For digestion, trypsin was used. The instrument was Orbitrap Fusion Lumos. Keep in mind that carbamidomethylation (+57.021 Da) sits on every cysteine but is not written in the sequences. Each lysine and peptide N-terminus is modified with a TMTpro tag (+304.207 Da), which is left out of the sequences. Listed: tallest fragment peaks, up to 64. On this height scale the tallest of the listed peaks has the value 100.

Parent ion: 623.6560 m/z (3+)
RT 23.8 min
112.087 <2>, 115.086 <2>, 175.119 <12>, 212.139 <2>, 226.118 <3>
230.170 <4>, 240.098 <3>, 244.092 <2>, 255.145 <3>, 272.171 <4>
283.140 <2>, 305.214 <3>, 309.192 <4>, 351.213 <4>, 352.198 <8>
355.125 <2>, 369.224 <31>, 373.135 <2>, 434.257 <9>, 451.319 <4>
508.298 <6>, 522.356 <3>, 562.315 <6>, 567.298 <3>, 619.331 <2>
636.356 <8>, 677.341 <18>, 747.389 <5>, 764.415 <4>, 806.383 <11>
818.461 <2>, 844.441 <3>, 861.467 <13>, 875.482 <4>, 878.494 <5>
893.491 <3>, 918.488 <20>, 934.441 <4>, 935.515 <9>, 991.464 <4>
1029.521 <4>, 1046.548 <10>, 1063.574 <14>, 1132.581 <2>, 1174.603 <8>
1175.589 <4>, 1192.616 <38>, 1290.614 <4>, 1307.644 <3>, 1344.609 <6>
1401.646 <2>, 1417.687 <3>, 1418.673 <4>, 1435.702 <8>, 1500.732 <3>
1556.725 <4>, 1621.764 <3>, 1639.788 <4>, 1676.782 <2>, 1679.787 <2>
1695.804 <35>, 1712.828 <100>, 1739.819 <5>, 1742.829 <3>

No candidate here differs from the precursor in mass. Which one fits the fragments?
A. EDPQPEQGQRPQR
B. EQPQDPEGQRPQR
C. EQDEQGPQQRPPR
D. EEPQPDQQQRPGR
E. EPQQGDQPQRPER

EQDEQGPQQRPPR (C).

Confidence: 0.99
Annotation:
ion	m/z
y(10)	1192.616
y(3)	369.224
y(8)-NH3	918.488
b(3)	677.341
y(9)	1063.574
y(7)-NH3	861.467
y(1)	175.119
b(4)	806.383
y(9)-NH3	1046.548
y(8)	935.515
b(1)	434.257
y(3)-NH3	352.198
y(5)-NH3	636.356
y(12)	1435.702
y(10)-H2O	1174.603
b(2)	562.315
y(4)-NH3	508.298
y(7)	878.494
b(5)	934.441
y(12)-NH3	1418.673
y(10)-NH3	1175.589
y(2)	272.171
y(6)-NH3	764.415
y(3)-H2O	351.213
b(6)	991.464
y(11)-NH3	1290.614
cleaved tag	305.214
y(2)-NH3	255.145
y(11)	1307.644
int PQ	226.118
y(12)-H2O	1417.687
b(10)	1500.732
int QGP	283.140
int QD	244.092
imm. R-NH3	112.087
int QDE-H2O	355.125
int QDE	373.135